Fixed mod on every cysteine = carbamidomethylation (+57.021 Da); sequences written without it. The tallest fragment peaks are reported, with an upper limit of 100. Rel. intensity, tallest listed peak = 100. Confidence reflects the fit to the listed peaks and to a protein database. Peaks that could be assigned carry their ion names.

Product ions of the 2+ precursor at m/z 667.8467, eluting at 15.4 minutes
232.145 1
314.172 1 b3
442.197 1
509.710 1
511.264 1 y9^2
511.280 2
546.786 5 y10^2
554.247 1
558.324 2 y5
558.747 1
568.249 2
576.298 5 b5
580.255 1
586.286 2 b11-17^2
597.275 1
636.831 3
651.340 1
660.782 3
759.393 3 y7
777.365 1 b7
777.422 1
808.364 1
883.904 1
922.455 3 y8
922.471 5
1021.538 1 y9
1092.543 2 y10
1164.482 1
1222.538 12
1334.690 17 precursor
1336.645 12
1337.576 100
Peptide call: IEAVYNSPDKAK [strong, 90%]
Modifications: none; Calculated mass: 1333.6878 Da; Intensity explained: 22%; Bond coverage: 5 of 11; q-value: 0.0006; Protein's organism: Caulobacter vibrioides

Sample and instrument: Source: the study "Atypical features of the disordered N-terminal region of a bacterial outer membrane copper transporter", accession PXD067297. Organism: Caulobacter vibrioides NA1000. The sample: strain: NA1000; medium: PYE. The enzyme used for digestion was trypsin. Recorded on timsTOF Pro.